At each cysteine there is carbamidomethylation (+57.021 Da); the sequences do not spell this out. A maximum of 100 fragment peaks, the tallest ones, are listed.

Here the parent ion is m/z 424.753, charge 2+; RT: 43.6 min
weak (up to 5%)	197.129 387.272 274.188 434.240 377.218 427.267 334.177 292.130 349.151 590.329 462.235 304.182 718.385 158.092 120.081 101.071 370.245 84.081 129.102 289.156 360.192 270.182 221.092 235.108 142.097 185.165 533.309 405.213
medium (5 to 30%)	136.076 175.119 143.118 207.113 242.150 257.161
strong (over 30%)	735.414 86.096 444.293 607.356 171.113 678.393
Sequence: LGAYGLVR
Confidence: 99%
Matched intensity: 96%
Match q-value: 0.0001
Protein match: NAD(P)H-quinone oxidoreductase chain 4, chloroplastic (ndhD, A0A6M4EEK0)
Observed mass: 847.491 Da
Fragment assignments: 86.096: imm(L/I) | 136.076: imm(Y) | 143.118: a2 | 158.092: y1-NH3 | 171.113: b2 | 175.119: y1 | 207.113: internal AY-CO | 221.092: internal YG | 235.108: internal AY | 242.150: b3 | 257.161: y2-NH3 | 270.182: internal GLV | 274.188: y2 | 292.130: internal GAY | 304.182: y5²⁺ | 334.177: internal YGL | 349.151: internal GAYG | 370.245: y3-NH3 | 377.218: a4 | 387.272: y3 | 405.213: b4 | 427.267: y4-NH3 | 434.240: a5 | 444.293: y4 | 462.235: b5 | 590.329: y5-NH3 | 607.356: y5 | 678.393: y6 | 718.385: y7-NH3 | 735.414: y7

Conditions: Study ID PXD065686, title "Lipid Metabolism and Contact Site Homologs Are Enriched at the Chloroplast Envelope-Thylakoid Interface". Sample source (organism): Lathyrus oleraceus. Sample conditions: material: chloroplast membrane fraction; extract: sucrose gradient membrane fraction, in-gel tryptic digest. Proteolytic enzyme: trypsin. The peptides were measured on Orbitrap Eclipse.